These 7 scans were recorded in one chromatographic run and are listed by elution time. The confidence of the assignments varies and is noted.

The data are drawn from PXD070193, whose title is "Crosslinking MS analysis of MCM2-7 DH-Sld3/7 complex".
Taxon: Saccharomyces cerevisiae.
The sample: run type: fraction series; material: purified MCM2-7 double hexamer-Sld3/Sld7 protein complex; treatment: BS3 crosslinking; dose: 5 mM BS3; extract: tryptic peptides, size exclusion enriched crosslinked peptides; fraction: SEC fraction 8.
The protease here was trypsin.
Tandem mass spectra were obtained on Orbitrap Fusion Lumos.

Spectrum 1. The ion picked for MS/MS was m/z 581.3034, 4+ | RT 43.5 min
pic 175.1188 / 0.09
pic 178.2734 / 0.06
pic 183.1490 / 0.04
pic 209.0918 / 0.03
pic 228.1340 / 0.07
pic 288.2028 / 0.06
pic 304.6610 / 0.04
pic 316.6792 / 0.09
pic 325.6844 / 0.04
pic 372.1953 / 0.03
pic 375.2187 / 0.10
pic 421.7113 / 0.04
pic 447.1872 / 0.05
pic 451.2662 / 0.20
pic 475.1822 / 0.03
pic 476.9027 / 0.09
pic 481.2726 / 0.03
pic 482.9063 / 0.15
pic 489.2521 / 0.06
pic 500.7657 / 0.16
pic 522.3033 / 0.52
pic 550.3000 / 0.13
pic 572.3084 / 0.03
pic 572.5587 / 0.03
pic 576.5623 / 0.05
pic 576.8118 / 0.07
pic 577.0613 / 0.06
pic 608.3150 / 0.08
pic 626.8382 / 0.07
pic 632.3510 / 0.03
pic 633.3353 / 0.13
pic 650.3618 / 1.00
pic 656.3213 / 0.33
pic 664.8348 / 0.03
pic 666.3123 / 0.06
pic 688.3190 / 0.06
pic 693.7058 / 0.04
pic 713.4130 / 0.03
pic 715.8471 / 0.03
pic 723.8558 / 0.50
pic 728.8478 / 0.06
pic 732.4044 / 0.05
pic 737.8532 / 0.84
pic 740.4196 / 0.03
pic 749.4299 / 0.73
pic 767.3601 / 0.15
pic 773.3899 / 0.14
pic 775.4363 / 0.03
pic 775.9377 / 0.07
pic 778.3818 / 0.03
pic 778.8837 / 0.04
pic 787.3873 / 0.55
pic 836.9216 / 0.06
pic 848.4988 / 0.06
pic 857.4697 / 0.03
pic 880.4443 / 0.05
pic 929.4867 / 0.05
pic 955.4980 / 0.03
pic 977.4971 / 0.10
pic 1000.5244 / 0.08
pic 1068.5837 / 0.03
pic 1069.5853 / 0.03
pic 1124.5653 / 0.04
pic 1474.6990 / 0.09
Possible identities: {"TKRPVMSEAVN[Ammonia-loss]DYVVQAYIR": "75%"}
Labelled peaks:
y1 175.1188
int VQ 228.1340
y2 288.2028
y5(2+) 325.6844
y6(2+) 375.2187
int VMSE 447.1872
y3 451.2662
int VN[Ammonia-loss]DY 475.1822
b9(2+) 500.7657
y4 522.3033
b10(2+) 550.3000
y5-NH3 633.3353
y5 650.3618
b12(2+) 656.3213
b6 713.4130
b13-H2O(2+) 728.8478
y6-NH3 732.4044
b13(2+) 737.8532
y6 749.4299
b14-H2O(2+) 778.3818
b14-H2O(2+) 13C 778.8837
b14(2+) 787.3873
b15(2+) 836.9216
y7 848.4988
b8 929.4867
b9 1000.5244
b13 1474.6990

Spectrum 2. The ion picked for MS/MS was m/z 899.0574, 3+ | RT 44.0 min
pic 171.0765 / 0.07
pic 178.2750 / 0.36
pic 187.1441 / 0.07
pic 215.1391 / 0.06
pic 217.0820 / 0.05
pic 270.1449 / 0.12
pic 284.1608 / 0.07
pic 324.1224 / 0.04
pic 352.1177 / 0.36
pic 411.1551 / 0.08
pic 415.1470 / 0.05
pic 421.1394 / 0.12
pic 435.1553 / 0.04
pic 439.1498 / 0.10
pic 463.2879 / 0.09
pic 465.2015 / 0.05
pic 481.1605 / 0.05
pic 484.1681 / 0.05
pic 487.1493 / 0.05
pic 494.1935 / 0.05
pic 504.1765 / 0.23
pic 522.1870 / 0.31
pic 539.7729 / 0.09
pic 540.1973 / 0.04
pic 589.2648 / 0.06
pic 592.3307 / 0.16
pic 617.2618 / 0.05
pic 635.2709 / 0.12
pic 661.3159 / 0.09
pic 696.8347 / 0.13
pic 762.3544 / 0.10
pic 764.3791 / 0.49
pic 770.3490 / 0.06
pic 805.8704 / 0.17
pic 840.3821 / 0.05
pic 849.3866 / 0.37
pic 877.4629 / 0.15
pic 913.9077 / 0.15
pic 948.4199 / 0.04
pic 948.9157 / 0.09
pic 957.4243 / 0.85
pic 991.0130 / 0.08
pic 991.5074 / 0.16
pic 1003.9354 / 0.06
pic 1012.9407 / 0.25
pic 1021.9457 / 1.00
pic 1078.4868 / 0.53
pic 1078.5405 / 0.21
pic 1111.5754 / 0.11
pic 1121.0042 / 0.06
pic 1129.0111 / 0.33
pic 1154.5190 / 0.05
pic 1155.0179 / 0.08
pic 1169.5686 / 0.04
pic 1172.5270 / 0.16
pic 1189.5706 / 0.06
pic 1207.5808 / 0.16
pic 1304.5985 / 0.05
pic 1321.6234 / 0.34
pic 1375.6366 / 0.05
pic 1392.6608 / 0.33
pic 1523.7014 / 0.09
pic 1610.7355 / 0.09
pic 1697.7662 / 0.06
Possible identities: {"SC[Trioxidation]LSTIESESSMANESNIGDESTKK": "85%"}
PTMs: trioxidation on C2 | Error: +0.7 ppm | Organism: Saccharomyces cerevisiae | Stretches of unproven order: S1-L3, G19-D20, S22-K25
Labelled peaks:
int TI-CO 187.1441
int TI 215.1391
int ES 217.0820
a3 324.1224
b3 352.1177
a4 411.1551
b4-H2O 421.1394
int ESSM 435.1553
b4 439.1498
y4 463.2879
b5-H2O 522.1870
y10(2+) 539.7729
b5 540.1973
y5 592.3307
b6-H2O 635.2709
y12(2+) 661.3159
y13(2+) 696.8347
y14(2+) 762.3544
y7 764.3791
y15(2+) 805.8704
y16-H2O(2+) 840.3821
y16(2+) 849.3866
y8 877.4629
y17(2+) 913.9077
y18-H2O(2+) 948.4199
y18-NH3(2+) 948.9157
y18(2+) 957.4243
y9 991.5074
y19-H2O(2+) 1012.9407
y19(2+) 1021.9457
y20(2+) 1078.4868
y10 1078.5405
y21(2+) 1129.0111
y22(2+) 1172.5270
y11-H2O 1189.5706
y11 1207.5808
y12-NH3 1304.5985
y12 1321.6234
y13-NH3 1375.6366
y13 1392.6608
y14 1523.7014
y15 1610.7355
y16 1697.7662

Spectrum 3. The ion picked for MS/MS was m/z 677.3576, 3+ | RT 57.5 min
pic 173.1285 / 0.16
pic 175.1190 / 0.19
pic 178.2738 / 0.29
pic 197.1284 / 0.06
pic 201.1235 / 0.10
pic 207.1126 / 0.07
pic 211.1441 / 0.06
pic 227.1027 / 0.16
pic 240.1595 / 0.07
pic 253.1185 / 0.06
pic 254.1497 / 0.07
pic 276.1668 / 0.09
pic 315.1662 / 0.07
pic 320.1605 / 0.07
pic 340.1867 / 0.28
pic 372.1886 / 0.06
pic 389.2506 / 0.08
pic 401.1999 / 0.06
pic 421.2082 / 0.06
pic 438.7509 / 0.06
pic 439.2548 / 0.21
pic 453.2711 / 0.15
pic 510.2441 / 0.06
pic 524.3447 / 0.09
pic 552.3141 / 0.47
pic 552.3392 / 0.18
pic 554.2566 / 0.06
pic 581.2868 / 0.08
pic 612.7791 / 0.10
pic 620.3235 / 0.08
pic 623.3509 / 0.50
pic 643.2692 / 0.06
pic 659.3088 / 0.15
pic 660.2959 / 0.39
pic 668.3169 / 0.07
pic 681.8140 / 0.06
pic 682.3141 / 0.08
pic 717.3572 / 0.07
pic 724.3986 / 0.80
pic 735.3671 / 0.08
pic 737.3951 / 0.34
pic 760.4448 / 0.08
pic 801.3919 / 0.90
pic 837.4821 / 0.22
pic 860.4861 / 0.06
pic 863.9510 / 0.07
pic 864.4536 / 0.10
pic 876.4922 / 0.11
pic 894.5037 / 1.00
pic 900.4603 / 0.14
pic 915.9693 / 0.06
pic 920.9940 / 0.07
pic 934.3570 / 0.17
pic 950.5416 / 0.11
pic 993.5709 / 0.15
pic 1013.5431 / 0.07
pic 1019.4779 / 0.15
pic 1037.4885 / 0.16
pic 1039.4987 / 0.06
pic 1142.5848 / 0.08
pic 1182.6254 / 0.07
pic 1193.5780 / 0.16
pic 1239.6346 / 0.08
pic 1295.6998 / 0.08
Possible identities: {"GVYTSGK[Acetyl]GSSAVGLTAYITR": "90%"}
PTMs: acetylation on K7 | Error: +1.5 ppm | Organism: Saccharomyces cerevisiae | Stretches of unproven order: G1-Y3, S5-K7, G8-A11
Labelled peaks:
y1 175.1190
y2 276.1668
int SGK[Acetyl] 315.1662
b3 320.1605
int SGK[Acetyl]G 372.1886
y3 389.2506
b4 421.2082
y8-H2O(2+) 438.7509
b11-H2O(2+) 510.2441
y4 552.3141
y5 623.3509
b7-H2O 717.3572
y6 724.3986
b7 735.3671
y7 837.4821
y8-H2O 876.4922
y8 894.5037
y9 993.5709
b11-H2O 1019.4779
b11 1037.4885
b13 1193.5780
y13 1295.6998

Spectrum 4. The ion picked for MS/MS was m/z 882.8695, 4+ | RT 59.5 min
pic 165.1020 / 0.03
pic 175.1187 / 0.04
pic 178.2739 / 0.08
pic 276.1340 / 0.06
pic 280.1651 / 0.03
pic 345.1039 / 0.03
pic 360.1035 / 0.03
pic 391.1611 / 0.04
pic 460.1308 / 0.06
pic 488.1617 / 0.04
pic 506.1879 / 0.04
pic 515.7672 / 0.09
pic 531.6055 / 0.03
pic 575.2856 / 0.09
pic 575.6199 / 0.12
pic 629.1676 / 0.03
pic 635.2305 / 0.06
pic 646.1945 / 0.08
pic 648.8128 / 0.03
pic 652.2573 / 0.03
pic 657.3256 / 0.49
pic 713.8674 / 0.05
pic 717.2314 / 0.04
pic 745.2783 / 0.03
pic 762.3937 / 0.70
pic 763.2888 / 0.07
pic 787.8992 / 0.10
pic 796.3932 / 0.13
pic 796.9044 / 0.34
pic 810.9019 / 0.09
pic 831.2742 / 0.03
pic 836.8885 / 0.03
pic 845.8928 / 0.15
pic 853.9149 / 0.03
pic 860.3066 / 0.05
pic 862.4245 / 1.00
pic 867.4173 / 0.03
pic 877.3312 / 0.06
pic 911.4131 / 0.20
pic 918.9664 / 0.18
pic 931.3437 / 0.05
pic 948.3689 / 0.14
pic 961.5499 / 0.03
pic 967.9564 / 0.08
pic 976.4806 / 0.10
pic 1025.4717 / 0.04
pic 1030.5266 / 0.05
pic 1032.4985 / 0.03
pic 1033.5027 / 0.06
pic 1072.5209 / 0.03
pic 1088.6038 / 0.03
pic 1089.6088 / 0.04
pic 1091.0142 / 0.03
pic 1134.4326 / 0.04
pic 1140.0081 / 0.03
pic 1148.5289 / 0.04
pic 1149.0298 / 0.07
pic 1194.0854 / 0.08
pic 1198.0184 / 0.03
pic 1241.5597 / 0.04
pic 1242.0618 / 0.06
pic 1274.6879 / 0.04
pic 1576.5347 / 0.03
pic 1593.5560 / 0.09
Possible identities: {"FQDDEQNAGEDDNDIMS[Phospho]PLPADEEAELQRR via the M+1 peak": "99%"}
PTMs: phosphorylation on S17 | Organism: Saccharomyces cerevisiae | Stretches of unproven order: F1-Q2, G9-E10, D12-N13, P20-D22, E23-R29
Labelled peaks:
y1 175.1187
b2 276.1340
int DDN 345.1039
int DDE 360.1035
b3 391.1611
int DDND 460.1308
int QDDE 488.1617
b4 506.1879
y8(2+) 515.7672
b5 635.2305
y11-NH3(2+) 648.8128
y11(2+) 657.3256
y12(2+) 713.8674
b6-H2O 745.2783
y13(2+) 762.3937
b6 763.2888
y14-H3PO4(2+) 796.9044
y14-H2O(2+) 836.8885
y14(2+) 845.8928
b7-NH3 860.3066
y15-H3PO4(2+) 862.4245
b7 877.3312
y15(2+) 911.4131
y16-H3PO4(2+) 918.9664
b8-NH3 931.3437
b8 948.3689
y16(2+) 967.9564
y17-H3PO4(2+) 976.4806
y17(2+) 1025.4717
y8 1030.5266
y18-H3PO4(2+) 1033.5027
y19-H3PO4(2+) 1091.0142
b10 1134.4326
y19(2+) 1140.0081
y20-H3PO4(2+) 1148.5289
y20-H3PO4(2+) 13C 1149.0298
y22-H3PO4(2+) 1241.5597
y22-H3PO4(2+) 13C 1242.0618
b14-NH3 1576.5347
b14 1593.5560

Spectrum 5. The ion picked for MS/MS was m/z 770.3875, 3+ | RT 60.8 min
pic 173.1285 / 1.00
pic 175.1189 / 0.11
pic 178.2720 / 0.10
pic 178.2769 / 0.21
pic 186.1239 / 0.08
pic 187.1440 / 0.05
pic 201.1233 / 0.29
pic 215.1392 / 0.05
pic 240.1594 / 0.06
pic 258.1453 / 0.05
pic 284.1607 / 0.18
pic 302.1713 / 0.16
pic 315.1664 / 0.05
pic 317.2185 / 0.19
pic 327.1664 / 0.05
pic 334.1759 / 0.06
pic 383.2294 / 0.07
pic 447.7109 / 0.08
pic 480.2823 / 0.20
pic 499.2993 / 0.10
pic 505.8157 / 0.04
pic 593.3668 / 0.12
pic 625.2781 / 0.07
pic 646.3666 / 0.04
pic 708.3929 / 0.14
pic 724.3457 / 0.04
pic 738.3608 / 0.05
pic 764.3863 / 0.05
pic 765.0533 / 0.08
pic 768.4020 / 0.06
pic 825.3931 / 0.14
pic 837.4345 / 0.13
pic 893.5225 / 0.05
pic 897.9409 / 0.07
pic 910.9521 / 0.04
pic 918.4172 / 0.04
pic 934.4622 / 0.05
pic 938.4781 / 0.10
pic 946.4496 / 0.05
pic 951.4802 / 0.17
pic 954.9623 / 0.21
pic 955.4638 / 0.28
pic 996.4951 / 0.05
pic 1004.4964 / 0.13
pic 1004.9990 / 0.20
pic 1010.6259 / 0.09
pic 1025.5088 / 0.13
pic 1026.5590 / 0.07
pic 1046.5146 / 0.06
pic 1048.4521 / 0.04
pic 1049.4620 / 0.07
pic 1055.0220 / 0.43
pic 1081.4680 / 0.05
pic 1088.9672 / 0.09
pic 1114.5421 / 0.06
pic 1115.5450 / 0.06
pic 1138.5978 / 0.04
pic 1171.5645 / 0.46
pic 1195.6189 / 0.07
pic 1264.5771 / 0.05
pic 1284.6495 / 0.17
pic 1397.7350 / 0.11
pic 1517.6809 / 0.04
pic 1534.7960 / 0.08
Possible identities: {"SLTVNMEHLIGYNEDIYK[Acetyl]K": "95%"}
PTMs: acetylation on K18 | Error: -0.1 ppm | Organism: Saccharomyces cerevisiae | Stretches of unproven order: S1-L2, M6-E7, K18-K19
Labelled peaks:
a2 173.1285
int LT-CO 187.1440
b2 201.1233
int LT 215.1392
b3-H2O 284.1607
b3 302.1713
int TVN 315.1664
y2 317.2185
int YK[Acetyl] 334.1759
b4-H2O 383.2294
b8-H2O(2+) 447.7109
y3 480.2823
y4 593.3668
y5 708.3929
prec-H2O(3+) 764.3863
y6 837.4345
y14(2+) 897.9409
y15-NH3(2+) 946.4496
y7 951.4802
y15(2+) 954.9623
y15(2+) 13C 955.4638
y16(2+) 1004.4964
y16(2+) 13C 1004.9990
b9 1025.5088
y17-NH3(2+) 1046.5146
y17(2+) 1055.0220
y8 1114.5421
y8 13C 1115.5450
b10 1138.5978
y9 1171.5645
b11 1195.6189
y10 1284.6495
y11 1397.7350
y12 1534.7960

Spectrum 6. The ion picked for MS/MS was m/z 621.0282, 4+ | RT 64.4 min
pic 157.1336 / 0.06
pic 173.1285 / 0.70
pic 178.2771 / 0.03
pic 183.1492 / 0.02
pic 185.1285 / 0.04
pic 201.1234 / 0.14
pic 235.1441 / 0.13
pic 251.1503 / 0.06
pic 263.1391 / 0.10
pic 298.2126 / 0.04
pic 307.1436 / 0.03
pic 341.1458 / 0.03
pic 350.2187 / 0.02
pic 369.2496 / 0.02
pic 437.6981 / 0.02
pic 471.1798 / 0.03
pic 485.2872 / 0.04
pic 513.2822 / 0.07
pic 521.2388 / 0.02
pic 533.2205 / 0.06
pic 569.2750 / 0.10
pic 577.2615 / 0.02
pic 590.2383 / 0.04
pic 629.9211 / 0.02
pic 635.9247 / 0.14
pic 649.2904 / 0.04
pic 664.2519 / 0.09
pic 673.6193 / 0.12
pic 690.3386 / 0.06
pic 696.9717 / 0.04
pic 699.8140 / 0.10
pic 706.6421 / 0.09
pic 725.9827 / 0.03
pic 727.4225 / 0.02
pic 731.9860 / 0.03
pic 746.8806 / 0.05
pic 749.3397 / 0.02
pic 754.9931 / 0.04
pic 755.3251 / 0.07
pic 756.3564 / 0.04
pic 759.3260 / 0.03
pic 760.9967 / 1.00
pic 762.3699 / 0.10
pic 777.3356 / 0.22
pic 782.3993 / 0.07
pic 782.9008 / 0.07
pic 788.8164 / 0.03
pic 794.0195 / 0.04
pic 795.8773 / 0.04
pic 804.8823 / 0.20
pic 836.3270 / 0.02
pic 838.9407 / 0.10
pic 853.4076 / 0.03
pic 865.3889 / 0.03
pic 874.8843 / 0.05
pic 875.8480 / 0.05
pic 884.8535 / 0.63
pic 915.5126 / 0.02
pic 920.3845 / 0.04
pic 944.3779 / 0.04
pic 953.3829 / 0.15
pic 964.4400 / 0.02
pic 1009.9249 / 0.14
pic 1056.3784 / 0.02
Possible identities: {"TVYVIHPNC[Carbamidomethyl]EVLDQLEPQDSS with a calcium ion in place of two protons (+37.947 Da) (unlocalised)": "40%"}
Labelled peaks:
a2 173.1285
b2 201.1234
int PQD 341.1458
int VIH 350.2187
int YVIH 513.2822
y5 533.2205
b13-NH3(2+) 762.3699
y16-H2O(2+) 944.3779
y16(2+) 953.3829
y17(2+) 1009.9249
y9 1056.3784

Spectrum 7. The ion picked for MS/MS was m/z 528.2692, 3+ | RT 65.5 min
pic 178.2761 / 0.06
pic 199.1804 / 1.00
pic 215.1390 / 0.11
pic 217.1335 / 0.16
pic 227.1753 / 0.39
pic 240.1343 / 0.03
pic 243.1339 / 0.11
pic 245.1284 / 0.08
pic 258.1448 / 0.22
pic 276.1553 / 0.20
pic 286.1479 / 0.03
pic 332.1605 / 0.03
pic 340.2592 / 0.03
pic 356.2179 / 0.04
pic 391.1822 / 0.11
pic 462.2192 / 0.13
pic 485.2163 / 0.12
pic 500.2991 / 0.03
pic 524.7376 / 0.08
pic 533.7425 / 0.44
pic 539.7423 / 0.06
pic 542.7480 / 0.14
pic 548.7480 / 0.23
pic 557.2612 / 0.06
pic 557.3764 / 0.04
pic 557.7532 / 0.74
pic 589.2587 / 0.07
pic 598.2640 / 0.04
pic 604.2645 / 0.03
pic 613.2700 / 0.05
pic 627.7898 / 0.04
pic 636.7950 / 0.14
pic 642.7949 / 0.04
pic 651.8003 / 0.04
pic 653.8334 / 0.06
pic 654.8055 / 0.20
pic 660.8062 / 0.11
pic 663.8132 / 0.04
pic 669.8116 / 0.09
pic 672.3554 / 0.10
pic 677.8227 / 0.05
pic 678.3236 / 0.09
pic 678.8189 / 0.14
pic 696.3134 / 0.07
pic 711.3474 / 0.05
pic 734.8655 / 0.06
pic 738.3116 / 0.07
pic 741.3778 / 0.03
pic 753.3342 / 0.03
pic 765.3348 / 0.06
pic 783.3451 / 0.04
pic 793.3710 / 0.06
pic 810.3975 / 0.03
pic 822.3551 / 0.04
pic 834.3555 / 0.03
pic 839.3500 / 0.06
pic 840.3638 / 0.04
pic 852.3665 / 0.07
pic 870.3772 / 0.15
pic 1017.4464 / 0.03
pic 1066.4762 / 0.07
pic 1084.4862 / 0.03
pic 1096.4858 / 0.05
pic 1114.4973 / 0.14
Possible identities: unknown